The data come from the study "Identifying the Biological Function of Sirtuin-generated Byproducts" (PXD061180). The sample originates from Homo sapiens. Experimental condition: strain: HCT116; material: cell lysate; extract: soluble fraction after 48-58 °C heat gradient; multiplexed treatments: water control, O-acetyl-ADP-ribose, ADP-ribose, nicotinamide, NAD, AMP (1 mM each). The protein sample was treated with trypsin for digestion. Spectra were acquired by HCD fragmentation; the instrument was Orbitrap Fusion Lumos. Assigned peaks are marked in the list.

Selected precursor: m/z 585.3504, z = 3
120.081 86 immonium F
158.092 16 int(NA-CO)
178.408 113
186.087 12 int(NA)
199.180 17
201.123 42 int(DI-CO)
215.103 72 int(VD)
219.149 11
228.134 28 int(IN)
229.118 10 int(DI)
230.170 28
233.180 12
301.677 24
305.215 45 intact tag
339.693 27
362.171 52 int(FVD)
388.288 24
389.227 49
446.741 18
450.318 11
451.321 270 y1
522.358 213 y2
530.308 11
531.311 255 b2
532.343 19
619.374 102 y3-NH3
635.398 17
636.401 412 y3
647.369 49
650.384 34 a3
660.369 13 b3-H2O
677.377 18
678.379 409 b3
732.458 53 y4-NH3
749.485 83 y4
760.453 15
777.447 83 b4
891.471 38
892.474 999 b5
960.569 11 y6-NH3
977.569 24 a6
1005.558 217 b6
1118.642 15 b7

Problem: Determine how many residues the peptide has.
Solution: 10 residues long.

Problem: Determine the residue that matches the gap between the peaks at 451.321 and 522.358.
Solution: Peak-to-peak difference 71.037; matches alanine (A), residue mass 71.037.

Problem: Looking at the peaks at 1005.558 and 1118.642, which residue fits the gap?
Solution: The residue matching the gap of 113.084 is leucine or isoleucine (L/I), residue mass 113.084.

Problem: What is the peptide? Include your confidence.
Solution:
1) [TMTpro]-PEFVDIINAK[TMTpro] 99%